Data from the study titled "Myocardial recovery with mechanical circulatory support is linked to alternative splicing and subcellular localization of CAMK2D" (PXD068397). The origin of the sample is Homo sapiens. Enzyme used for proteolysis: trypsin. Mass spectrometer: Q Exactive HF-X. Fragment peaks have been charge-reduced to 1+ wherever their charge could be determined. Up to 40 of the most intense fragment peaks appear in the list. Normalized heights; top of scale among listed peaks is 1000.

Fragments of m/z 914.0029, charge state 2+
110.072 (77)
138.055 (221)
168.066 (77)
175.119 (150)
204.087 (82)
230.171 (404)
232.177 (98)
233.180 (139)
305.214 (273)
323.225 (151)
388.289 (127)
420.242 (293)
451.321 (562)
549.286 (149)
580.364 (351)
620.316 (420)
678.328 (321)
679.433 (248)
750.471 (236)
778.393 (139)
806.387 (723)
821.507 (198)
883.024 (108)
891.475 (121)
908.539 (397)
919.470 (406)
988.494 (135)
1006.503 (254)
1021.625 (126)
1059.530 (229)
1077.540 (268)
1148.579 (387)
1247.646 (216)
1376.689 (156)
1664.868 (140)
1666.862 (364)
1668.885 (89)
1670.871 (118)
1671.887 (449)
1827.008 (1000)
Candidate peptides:
1. (+304.21)-DEQ(+0.98)QISAAVEK(+304.21) | 98%
Mods: a TMTpro tag on the N-terminus, deamidation on Q3 and a TMTpro tag on K11
Molecular formula: C66[13C]14H133N15[15N]4O28
Calculated monoisotopic mass: 1825.9919 Da
Cleavages seen: 10 of 10
From protein: Hydroxysteroid dehydrogenase-like protein 2 (HSDL2, Q6YN16)
Position in protein: 77-87
Organism: Homo sapiens
Measured neutral mass: 1825.991 Da
Order not fixed by the main ion series: none
Ions assigned:
305.214,cleaved tag
420.242,b1+
451.321,y1+
549.286,b2+
580.364,y2+
678.328,b3+
679.433,y3+
750.471,y4+
778.393,a4+
806.387,b4+
821.507,y5+
891.475,a5+
908.539,y6+
919.470,b5+
988.494,b6-H2O+
1006.503,b6+
1021.625,y7+
1059.530,b7-H2O+
1077.540,b7+
1148.579,b8+
1247.646,b9+
1376.689,b10+
1827.008,prec+